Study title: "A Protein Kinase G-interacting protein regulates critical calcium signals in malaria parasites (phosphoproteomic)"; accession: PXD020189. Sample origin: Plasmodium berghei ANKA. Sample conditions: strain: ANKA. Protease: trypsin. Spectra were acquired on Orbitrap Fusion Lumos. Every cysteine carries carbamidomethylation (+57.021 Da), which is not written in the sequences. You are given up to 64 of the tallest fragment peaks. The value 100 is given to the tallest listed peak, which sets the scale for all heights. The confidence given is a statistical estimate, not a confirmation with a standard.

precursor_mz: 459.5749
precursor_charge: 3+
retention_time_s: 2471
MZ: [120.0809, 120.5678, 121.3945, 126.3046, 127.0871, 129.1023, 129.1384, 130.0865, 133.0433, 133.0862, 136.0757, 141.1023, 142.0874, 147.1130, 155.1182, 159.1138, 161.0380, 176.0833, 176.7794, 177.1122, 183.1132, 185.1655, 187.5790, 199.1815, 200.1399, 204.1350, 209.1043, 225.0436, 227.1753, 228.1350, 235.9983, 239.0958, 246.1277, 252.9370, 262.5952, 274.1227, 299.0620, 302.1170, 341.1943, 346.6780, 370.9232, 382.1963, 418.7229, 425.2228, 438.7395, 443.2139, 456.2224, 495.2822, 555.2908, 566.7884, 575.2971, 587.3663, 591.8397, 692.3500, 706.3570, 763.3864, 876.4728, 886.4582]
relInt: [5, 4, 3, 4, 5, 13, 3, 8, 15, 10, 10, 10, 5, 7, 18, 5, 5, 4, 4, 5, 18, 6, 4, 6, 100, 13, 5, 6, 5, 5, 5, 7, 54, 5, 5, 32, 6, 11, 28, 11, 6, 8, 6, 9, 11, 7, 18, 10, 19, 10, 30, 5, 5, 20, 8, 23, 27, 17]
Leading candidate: NICILAHVDHGK
Probability correct: 99%
Molecular formula: C59H97N19O17S
Explained intensity: 67%
Bonds covered: 10 of 11
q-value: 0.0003
Source protein: Elongation factor Tu, putative (PBANKA_1361100, A0A509AYH5)
Organism: Plasmodium berghei
Order taken from the database: N1-I2
Explained peaks:
147.11: y1
204.14: y2
341.19: y3
456.22: y4
555.29: y5
692.35: y6
346.68: y6^2+
763.39: y7
382.20: y7^2+
876.47: y8
438.74: y8^2+
495.28: y9^2+
575.30: y10^2+
228.14: b2
129.10: y1-18
130.09: y1-17
566.79: y10-17^2+
200.14: a2
199.18: IL-28 internal
209.10: AH internal
227.18: IL internal
246.13: IC-28 internal
274.12: IC internal
133.04: imm(C(cam))